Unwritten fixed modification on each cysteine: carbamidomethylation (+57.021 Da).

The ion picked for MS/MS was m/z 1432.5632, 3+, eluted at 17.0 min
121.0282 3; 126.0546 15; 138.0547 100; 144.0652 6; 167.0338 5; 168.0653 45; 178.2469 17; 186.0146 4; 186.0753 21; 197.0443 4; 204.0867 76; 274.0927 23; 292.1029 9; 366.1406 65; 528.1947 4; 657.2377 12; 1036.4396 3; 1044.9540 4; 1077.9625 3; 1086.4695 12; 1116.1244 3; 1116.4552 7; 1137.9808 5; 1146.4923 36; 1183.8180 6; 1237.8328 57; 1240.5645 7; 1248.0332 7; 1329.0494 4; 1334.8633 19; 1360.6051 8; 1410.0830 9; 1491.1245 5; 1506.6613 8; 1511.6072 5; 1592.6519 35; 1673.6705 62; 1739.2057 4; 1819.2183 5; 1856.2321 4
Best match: no confident match
Measured neutral mass: 4294.668 Da

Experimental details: Biological source: Homo sapiens. The sample: material: blood plasma, purified IgG; clinical group: benign prostatic hyperplasia; extract: HILIC N-glycopeptide enrichment. Enzyme used for proteolysis: trypsin. Instrument: Orbitrap Fusion Lumos (fragmentation by HCD).